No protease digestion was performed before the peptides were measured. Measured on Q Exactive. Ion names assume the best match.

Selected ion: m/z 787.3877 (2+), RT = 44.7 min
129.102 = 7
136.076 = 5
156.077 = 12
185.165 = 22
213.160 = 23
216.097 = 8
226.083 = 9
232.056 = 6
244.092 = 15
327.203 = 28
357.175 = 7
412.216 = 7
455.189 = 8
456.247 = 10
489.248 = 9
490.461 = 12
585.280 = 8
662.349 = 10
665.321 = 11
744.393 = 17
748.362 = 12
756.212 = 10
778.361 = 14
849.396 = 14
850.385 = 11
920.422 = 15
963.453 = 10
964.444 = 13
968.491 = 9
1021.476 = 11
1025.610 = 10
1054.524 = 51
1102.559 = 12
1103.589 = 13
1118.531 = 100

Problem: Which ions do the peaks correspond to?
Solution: imm(Y) = 136.076 | y(1) = 156.077 | a(2) = 185.165 | b(2) = 213.160 | NE-CO internal = 216.097 | NE-H2O internal = 226.083 | NE internal = 244.092 | b(3) = 327.203 | INE internal = 357.175 | PTAAA internal = 412.216 | b(4) = 456.247 | y(4) = 489.248 | y(7) = 778.361 | y(8) = 849.396 | y(9) = 920.422 | y(10) = 1021.476 | y(11) = 1118.531

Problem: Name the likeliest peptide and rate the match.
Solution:
- VINEPTAAAM[Oxidation]AYGLH [0.99]